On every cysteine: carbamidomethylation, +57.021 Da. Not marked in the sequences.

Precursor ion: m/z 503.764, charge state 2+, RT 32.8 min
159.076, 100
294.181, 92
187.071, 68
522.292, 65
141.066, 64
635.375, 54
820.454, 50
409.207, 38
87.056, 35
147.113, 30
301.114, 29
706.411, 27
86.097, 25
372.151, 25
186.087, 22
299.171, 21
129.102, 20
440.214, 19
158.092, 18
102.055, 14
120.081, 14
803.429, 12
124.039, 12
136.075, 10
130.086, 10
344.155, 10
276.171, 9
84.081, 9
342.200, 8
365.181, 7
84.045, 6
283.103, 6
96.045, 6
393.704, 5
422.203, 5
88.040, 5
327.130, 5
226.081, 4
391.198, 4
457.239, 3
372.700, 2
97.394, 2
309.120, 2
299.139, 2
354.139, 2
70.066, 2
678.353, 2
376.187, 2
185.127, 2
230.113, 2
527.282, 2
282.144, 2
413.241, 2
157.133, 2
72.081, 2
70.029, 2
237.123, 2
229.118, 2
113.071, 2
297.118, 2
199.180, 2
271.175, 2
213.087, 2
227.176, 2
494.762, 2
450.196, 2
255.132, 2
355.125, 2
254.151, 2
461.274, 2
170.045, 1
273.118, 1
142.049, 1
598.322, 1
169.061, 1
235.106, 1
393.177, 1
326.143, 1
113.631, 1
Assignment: GENAILDFK
ID confidence: 0.99
Molecular formula: C45H71N11O15
Cleavages seen: 7 of 8
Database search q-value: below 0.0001
Organism: Nezara viridula
Order not fixed by the main ion series: G1-E2
Annotated peaks: 84.05: immonium E-18, 84.08: immonium K-17, 86.10: immonium L/I, 87.06: immonium N, 88.04: immonium D, 102.06: immonium E, 120.08: immonium F, 129.10: y1-18, 130.09: y1-17, 147.11: y1, 157.13: int(AI-28), 158.09: int(NA-28), 159.08: a2, 169.06: b2-18, 185.13: int(AI), 186.09: int(NA), 187.07: b2, 199.18: int(IL-28), 227.18: int(IL), 229.12: int(LD), 273.12: a3, 276.17: y2-18, 283.10: b3-18, 294.18: y2, 299.17: int(NAI), 301.11: b3, 342.20: int(ILD), 344.16: a4, 354.14: b4-18, 355.13: b4-17, 372.15: b4, 376.19: int(LDF), 391.20: y3-18, 409.21: y3, 413.24: int(AILD), 494.76: parent-18^2, 522.29: y4, 598.32: b6, 635.38: y5, 706.41: y6, 803.43: y7-17, 820.45: y7

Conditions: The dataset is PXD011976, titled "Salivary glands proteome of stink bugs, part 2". The sample was sourced from Nezara viridula. Conditions of this sample: material: salivary glands; sex and stage: mature female; extract: soluble protein extract, trypsin digest. Protease used: trypsin. Instrument for these spectra: Q Exactive Plus.